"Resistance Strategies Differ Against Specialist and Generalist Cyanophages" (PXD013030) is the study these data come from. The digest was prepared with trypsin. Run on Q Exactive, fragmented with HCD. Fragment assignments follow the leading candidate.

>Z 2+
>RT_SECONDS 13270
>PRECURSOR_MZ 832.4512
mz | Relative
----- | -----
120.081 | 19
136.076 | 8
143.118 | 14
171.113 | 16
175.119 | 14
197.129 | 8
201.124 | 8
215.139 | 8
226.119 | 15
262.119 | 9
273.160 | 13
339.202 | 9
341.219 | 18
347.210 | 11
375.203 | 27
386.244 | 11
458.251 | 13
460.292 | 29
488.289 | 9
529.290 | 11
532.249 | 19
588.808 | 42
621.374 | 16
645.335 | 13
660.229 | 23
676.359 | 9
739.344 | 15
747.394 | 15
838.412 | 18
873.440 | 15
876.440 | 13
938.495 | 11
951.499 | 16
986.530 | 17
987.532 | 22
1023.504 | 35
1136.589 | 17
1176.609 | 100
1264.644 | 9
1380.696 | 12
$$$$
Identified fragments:
y7	739.344
y8	838.412
y9	951.499
y11	1176.609
y11++	588.808
y13	1380.696
y14++	747.394
b2	171.113
b4	341.219
b5	488.289
y2-NH3	201.124
a2	143.118
a5	460.292
PQ internal	226.119
PQI internal	339.202
imm. F	120.081
Top hit: GILGFPQIVFM[Dioxidation]GGPAK [0.40]; or anything else [0.60]
Neutral mass: 1662.888 Da